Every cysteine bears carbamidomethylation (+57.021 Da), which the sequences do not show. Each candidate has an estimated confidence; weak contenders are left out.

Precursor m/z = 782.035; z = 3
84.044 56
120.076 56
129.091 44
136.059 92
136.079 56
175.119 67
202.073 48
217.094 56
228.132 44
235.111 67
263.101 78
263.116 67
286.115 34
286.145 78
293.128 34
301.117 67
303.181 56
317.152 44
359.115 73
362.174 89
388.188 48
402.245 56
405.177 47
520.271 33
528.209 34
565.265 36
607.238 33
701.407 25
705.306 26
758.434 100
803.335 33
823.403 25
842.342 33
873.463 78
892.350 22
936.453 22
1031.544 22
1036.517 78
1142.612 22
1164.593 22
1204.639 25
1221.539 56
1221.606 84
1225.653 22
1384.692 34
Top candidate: FDVAVGANDAYGQYDENLVQR, probability 90%
Formula: C102H150N28O36
Explained intensity: 46%
From protein: FKBP-type peptidyl-prolyl cis-trans isomerase SlyD (slyD, P0A9L1)
Organism: Escherichia coli
Precursor neutral mass: 2343.083 Da
Interpreted peaks:
84.044 56 E-H2O immonium
120.076 56 unknown
129.091 44 unknown
136.059 92 unknown
136.079 56 Y immonium
175.119 67 y1
202.073 48 unknown
217.094 56 unknown
228.132 44 unknown
235.111 67 a2
263.101 78 b2
263.116 67 unknown
286.115 34 unknown
286.145 78 int. DVA
293.128 34 unknown
301.117 67 int. AND
303.181 56 y2
317.152 44 unknown
359.115 73 unknown
362.174 89 b3
388.188 48 unknown
402.245 56 y3
405.177 47 unknown
520.271 33 unknown
528.209 34 unknown
565.265 36 unknown
607.238 33 unknown
701.407 25 unknown
705.306 26 unknown
758.434 100 y6
803.335 33 unknown
823.403 25 unknown
842.342 33 unknown
873.463 78 y7
892.350 22 unknown
936.453 22 unknown
1031.544 22 unknown
1036.517 78 y8
1142.612 22 unknown
1164.593 22 y9
1204.639 25 unknown
1221.539 56 unknown
1221.606 84 y10
1225.653 22 unknown
1384.692 34 unknown

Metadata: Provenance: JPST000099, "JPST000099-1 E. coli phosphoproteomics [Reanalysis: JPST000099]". Sample organism: Escherichia coli. The sample was digested using trypsin. The instrument was TripleTOF 5600.